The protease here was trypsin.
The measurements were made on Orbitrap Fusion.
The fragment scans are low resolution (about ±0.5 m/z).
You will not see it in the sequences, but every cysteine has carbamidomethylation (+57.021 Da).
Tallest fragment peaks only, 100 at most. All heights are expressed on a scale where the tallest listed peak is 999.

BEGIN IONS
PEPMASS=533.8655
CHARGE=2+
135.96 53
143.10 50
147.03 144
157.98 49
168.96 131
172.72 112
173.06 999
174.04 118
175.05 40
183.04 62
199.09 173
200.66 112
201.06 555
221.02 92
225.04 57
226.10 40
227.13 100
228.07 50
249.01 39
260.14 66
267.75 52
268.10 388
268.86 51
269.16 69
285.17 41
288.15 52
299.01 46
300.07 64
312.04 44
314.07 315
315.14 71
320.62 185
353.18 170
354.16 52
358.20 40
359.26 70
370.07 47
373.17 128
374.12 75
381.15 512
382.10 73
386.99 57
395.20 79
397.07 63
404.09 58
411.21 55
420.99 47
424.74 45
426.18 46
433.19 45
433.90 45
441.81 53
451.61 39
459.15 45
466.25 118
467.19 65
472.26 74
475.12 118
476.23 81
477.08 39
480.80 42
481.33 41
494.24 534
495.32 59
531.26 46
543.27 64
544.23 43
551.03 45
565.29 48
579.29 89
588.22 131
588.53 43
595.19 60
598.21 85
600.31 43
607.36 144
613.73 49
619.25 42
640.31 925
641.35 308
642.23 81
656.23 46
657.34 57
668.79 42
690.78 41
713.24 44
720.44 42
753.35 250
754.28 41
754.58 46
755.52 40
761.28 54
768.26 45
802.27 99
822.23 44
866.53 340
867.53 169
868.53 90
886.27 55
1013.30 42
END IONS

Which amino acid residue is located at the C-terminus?
Lysine, symbol K.

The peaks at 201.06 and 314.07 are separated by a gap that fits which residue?
Between the peaks lies a gap of 113.01, matching leucine or isoleucine (L/I), for which the residue mass is 113.08.

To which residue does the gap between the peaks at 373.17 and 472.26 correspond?
The peaks are 99.09 apart, matching valine (V) with residue mass 99.07.

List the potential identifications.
{"SILLPAVIIK": "99%"}

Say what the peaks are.
* 147.03 = y1
* 173.06 = a2
* 183.04 = b2-H2O
* 201.06 = b2
* 260.14 = y2
* 314.07 = b3
* 320.62 = y6^2
* 373.17 = y3
* 472.26 = y4
* 543.27 = y5
* 595.19 = b6
* 640.31 = y6
* 641.35 = y6 iso1
* 753.35 = y7
* 754.28 = y7 iso1
* 866.53 = y8
* 867.53 = y8 iso1